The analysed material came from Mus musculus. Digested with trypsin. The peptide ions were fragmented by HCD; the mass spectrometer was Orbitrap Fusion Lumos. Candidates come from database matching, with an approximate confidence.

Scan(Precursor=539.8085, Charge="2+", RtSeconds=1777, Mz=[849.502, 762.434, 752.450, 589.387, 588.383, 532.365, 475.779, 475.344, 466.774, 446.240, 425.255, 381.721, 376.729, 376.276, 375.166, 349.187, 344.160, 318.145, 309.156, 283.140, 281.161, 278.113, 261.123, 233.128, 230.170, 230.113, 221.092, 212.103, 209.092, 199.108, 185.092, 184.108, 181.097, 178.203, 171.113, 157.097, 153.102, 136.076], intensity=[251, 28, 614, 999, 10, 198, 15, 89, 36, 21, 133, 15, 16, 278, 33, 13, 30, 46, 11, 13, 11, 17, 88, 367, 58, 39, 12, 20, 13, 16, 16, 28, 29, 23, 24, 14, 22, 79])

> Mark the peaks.
376.276,y1 +K(tmt)
475.344,y2 +V
532.365,y3 +G
589.387,y4 +G
752.450,y5 +Y
376.729,y5 2+
849.502,y6 +P
425.255,y6 2+
475.779,y7 2+ +T
230.113,b3 +GAT
466.774,y7-H2O 2+
212.103,b3-H2O
309.156,b4-H2O
157.097,int(GV)
171.113,int(TP-CO)
181.097,int(TP-H2O)
199.108,int(TP)
221.092,int(YG)
233.128,int(PY-CO)
261.123,int(PY)
278.113,int(YGG)
318.145,int(PYG)
375.166,int(PYGG)
136.076,immonium Y
230.170,intact tag

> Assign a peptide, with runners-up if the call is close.
1. GATPYGGVK(tmt) | 99%